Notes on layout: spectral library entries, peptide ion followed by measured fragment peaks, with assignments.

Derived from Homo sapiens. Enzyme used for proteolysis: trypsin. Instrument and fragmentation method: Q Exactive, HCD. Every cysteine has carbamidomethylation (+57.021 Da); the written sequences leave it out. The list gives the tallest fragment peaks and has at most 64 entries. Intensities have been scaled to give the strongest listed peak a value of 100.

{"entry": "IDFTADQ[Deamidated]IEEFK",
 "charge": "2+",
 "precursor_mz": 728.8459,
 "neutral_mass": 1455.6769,
 "peak_mz": [101.0712, 110.0715, 120.0809, 129.1022, 130.0864, 136.0756, 147.1127, 173.1285, 175.1188, 176.1072, 183.1128, 183.1488, 187.1440, 199.1800, 201.1232, 203.1212, 215.1391, 221.1284, 229.1183, 231.1146, 235.1077, 245.0770, 249.1233, 263.1030, 274.1871, 294.1811, 302.1493, 316.1132, 346.1399, 364.1489, 372.1748, 376.1868, 405.2128, 417.1757, 423.2230, 435.1879, 459.2231, 530.2473, 534.2559, 552.2656, 559.3182, 570.2893, 659.2931, 665.3494, 675.9086, 706.3869, 776.3792, 794.3919, 835.4295, 889.4553, 909.4184, 927.4333, 980.4556, 998.4928, 1063.4871, 1069.5308, 1081.5029, 1127.5535, 1184.5581, 1210.5544, 1228.5706, 1241.5781, 1261.6624, 1343.5977],
 "ab": [5, 8, 100, 19, 6, 13, 13, 7, 8, 8, 14, 5, 53, 6, 33, 12, 16, 21, 48, 15, 9, 6, 14, 5, 33, 22, 4, 4, 10, 7, 5, 10, 12, 6, 14, 4, 7, 4, 7, 24, 6, 10, 4, 18, 7, 12, 4, 20, 13, 4, 45, 8, 72, 17, 4, 11, 56, 5, 5, 5, 32, 31, 4, 28],
 "label": ["", "", "imm(F)", "y1-H2O", "y1-NH3", "", "y1", "", "", "", "", "", "", "", "a2", "", "", "internal-FT-CO", "b2", "internal-FT-H2O", "internal-DF-CO", "internal-DQ[Deamidated]", "internal-FT", "internal-DF", "", "y2", "", "internal-ADQ[Deamidated]", "internal-DFT-H2O", "internal-DFT", "internal-Q[Deamidated]IE", "b3", "y3-H2O", "", "y3", "internal-DFTA", "b4-H2O", "", "y4-H2O", "y4", "", "", "", "y5", "", "", "y6-H2O", "y6", "", "", "y7", "", "y8", "", "y9-H2O", "", "y9", "", "", "y10-H2O", "y10", "", "", "y11"]}
Match probability: 0.99

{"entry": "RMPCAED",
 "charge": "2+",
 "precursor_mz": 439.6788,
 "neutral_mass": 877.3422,
 "peak_mz": [102.0552, 110.0714, 112.0871, 115.0868, 116.0166, 116.0343, 120.0808, 129.1022, 130.0498, 131.1178, 133.0430, 134.0447, 155.0814, 157.1081, 157.1333, 173.0920, 175.1189, 184.0606, 199.0709, 201.0869, 201.6178, 208.1563, 219.1494, 227.0661, 227.6152, 230.0954, 243.1275, 245.0767, 258.0901, 259.1219, 260.1538, 263.0873, 263.1331, 271.1219, 272.1713, 273.1196, 288.1487, 303.8836, 316.1138, 329.1279, 361.1167, 385.2007, 402.2277, 428.2428, 454.2226, 458.1701, 487.2626, 488.2459, 489.2489, 497.2651, 500.2106, 517.2369, 525.2609, 545.2313, 571.2463, 588.2736, 591.2063, 603.2713, 604.2758, 616.2682, 700.2892, 717.3159, 745.3107, 764.3039],
 "ab": [42, 5, 3, 6, 26, 9, 4, 14, 2, 7, 4, 69, 3, 4, 3, 7, 7, 3, 3, 23, 11, 3, 3, 11, 13, 5, 6, 55, 9, 10, 13, 5, 8, 4, 5, 11, 40, 2, 3, 4, 3, 3, 38, 3, 69, 6, 3, 17, 20, 3, 2, 27, 5, 85, 4, 100, 4, 3, 4, 93, 5, 45, 46, 7],
 "label": ["imm(E)", "", "imm(R-NH3)", "", "", "y1-H2O", "", "", "", "", "imm(C(cam))", "y1", "", "", "", "internal-AE-CO", "", "", "", "internal-AE", "", "", "", "", "", "internal-PC-CO", "", "y2-H2O", "internal-PC", "", "a2", "y2", "", "b2-NH3", "", "b4²⁺", "b2", "", "y3-H2O", "internal-PCA", "internal-CAE", "b3", "", "", "", "internal-PCAE", "", "", "", "", "", "a4", "", "b4", "", "a5", "y5", "", "", "b5", "", "a6", "b6", ""]}
Match probability: 0.95

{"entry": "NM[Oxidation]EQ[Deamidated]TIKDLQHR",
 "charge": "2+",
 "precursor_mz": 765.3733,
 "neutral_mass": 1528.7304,
 "peak_mz": [110.0714, 129.1021, 170.0923, 175.1188, 181.0606, 195.0871, 198.0871, 239.1136, 242.1501, 245.0584, 262.0854, 303.8799, 312.1774, 327.1293, 357.0739, 391.1279, 440.2365, 456.1723, 505.7908, 520.1708, 539.2081, 553.3197, 561.3066, 570.3104, 603.2073, 621.2167, 625.8282, 634.8318, 652.2922, 668.3460, 676.3508, 681.3422, 681.8409, 689.3400, 690.3509, 694.3499, 707.3396, 708.3494, 713.3400, 715.8537, 724.3668, 724.8597, 733.3715, 747.8514, 748.3434, 756.3647, 756.8577, 796.4404, 909.5233, 913.4233, 947.4886, 977.4196, 1010.5713, 1075.5476, 1079.5219, 1121.6003, 1122.5883, 1139.6155, 1188.6224, 1233.6348, 1250.6418, 1268.6584, 1289.6780, 1291.6243],
 "ab": [4, 7, 8, 18, 10, 3, 9, 3, 5, 3, 21, 3, 9, 6, 2, 7, 7, 2, 2, 6, 3, 26, 3, 7, 7, 3, 4, 12, 3, 27, 9, 4, 4, 2, 3, 3, 3, 8, 3, 6, 8, 24, 100, 3, 4, 7, 20, 40, 19, 5, 7, 3, 29, 6, 3, 3, 3, 20, 3, 2, 4, 26, 8, 3],
 "label": ["imm(H)", "", "", "y1", "", "", "b2-CH4SO", "", "internal-LQ", "b2-NH3", "b2", "", "y2", "b3-CH4SO", "", "b3", "y3", "b4-CH4SO", "y8²⁺", "b4", "", "y4", "y9-H2O²⁺", "y9²⁺", "b5-H2O", "b5", "y10-H2O²⁺", "y10²⁺", "", "y5", "y11-CH4SO²⁺", "", "", "", "", "", "", "y11²⁺", "", "", "", "", "precursor-CH4SO²⁺", "", "", "precursor-H2O²⁺", "precursor-NH3²⁺", "y6", "y7", "b8-CH4SO", "", "b8", "y8", "", "", "y9-H2O", "y9-NH3", "y9", "", "", "y10-H2O", "y10", "", "b11-CH4SO"]}
Match probability: 0.99